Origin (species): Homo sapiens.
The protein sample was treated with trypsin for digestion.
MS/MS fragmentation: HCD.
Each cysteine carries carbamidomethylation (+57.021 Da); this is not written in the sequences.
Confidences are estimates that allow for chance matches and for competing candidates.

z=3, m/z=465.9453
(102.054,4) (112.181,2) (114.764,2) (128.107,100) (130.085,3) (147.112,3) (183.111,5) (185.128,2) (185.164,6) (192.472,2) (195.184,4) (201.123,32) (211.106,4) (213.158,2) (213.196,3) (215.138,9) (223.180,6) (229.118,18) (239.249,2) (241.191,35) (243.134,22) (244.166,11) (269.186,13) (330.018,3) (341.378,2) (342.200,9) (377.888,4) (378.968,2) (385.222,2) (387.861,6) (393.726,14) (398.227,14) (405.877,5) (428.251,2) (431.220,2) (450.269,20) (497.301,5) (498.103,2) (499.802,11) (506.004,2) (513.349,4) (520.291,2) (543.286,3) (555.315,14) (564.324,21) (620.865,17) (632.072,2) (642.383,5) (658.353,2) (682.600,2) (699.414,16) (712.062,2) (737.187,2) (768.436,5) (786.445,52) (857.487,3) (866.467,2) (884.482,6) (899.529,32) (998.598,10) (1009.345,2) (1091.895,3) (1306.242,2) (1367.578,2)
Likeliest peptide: (+42.01)-LLEVLSGERLPK
Est. probability: 0.50
Close rivals: (+42.01)-LLEVISGERLPK (prob. 0.50)
The I/L forms fit the peaks equally well.
Peaks accounted for (first sequence):
102.054	imm E
128.107	a1
130.085	y1-NH3
147.112	y1
183.111	int LS-H2O
185.164	int VL-CO
201.123	int LS
211.106	int EV-H2O
213.158	int VL
215.138	int LE-CO
229.118	int EV
241.191	a2
243.134	int LE
244.166	y2
269.186	b2
342.200	int LEV
393.726	y7++
398.227	b3
450.269	y8++
497.301	b4
499.802	y9++
513.349	y4
520.291	b9++
555.315	y10-H2O++
564.324	y10++
620.865	y11++
699.414	y6
768.436	y7-H2O
786.445	y7
899.529	y8
998.598	y9